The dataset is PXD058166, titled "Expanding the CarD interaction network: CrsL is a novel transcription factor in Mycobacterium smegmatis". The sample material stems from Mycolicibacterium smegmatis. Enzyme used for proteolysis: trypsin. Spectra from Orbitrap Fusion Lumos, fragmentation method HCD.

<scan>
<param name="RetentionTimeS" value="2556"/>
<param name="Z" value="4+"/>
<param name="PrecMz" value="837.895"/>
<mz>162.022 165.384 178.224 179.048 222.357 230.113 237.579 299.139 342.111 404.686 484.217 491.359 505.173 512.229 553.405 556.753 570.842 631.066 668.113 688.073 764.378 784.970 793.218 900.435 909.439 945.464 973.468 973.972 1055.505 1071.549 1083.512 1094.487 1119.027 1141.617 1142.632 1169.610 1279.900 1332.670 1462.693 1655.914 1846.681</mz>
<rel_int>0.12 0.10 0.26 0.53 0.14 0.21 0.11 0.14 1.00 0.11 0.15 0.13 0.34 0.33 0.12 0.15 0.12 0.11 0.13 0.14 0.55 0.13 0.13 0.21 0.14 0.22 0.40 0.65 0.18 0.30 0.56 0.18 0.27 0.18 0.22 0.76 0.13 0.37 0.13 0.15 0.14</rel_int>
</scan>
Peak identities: 764.378 [y6] | 1462.693 [y12] | 909.439 [y15++ +QQV] | 973.468 [y17++ +GA] | 1083.512 [y19++ +GY] | 1119.027 [y20++ +A] | 230.113 [b2 +TQ] | 900.435 [y15-H2O++] | 1094.487 [b12-H2O] | 973.972 [y17++ iso1]
Sequence: TQGGYATFGTGAAGYGAQQVHAQQYAPEYLDK, 60% or something unlisted, 40%
Measured neutral mass: 3347.551 Da